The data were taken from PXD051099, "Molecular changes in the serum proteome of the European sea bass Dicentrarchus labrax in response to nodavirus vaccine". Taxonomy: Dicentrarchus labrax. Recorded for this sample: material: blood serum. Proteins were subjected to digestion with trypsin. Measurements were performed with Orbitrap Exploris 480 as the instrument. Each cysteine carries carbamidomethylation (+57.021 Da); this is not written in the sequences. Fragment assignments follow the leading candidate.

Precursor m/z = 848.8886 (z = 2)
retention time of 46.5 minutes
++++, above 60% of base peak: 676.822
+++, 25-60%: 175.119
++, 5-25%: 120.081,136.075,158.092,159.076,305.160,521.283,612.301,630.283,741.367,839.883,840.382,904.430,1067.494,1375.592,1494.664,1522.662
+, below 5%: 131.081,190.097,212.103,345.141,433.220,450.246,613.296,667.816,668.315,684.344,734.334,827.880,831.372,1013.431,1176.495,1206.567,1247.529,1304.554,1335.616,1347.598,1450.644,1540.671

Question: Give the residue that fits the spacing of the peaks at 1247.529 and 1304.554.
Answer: For a gap of 57.025, the match is glycine (G), with residue mass 57.021.

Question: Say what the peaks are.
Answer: 676.822 (y11 2+); 175.119 (y1); 840.382 (prec-NH3 2+); 1067.494 (y9); 612.301 (y10 2+); 839.883 (prec-H2O 2+); 741.367 (y7); 904.430 (y8); 120.081 (imm(F)); 305.160 (y2-NH3); 1375.592 (b13); 1522.662 (b14); 158.092 (y1-NH3); 136.075 (imm(Y)); 1494.664 (a14); 521.283 (y5); 159.076 (b2); 630.283 (b6); 1176.495 (b10); 1247.529 (b11); 450.246 (y4); 1206.567 (y10-NH3); 668.315 (y11-NH3 2+); 1304.554 (b12); 1347.598 (a13); 212.103 (b3-H2O); 667.816 (y11-H2O 2+); 1450.644 (y12-NH3); 433.220 (y4-NH3); 345.141 (b4); 1013.431 (b9); 684.344 (y6); 131.081 (a2); 1335.616 (y11-NH3); 734.334 (y12 2+)

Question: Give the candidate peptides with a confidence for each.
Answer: ASADERYYGYAGAFR, high, 99%

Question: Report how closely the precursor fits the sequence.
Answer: Theory gives m/z 848.8893; the error is then -0.9 ppm.

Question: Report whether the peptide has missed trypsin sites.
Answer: 1, namely after R6.

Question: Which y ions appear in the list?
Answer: y1, y4, y5, y6, y7, y8, y9, y10, y11 and y12.